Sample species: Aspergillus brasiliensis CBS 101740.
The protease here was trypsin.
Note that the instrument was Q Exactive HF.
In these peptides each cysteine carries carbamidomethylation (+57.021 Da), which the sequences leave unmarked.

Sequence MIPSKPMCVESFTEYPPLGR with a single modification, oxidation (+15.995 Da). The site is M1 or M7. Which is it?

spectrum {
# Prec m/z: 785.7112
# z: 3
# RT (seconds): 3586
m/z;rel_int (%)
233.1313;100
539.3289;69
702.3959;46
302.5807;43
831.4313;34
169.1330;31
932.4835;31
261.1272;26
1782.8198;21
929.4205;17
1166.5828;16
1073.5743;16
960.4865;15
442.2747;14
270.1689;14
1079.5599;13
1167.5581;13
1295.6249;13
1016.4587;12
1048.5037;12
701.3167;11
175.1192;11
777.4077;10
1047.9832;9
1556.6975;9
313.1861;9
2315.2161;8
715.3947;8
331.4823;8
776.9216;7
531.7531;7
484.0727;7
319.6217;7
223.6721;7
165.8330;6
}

The modified site is M1, giving M(+15.99)IPSKPMCVESFTEYPPLGR. The observation of b2+ at 261.1272 and y15+ at 1782.8198 is consistent with M1 and inconsistent with M7.

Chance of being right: 98%
Peaks accounted for: 175.1192 -> y1+, 233.1313 -> a2+, 261.1272 -> b2+, 270.1689 -> y5++, 313.1861 -> internal PSK, 442.2747 -> y4+, 539.3289 -> y5+, 702.3959 -> y6+, 831.4313 -> y7+, 932.4835 -> y8+, 1079.5599 -> y9+, 1166.5828 -> y10+, 1295.6249 -> y11+, 1782.8198 -> y15+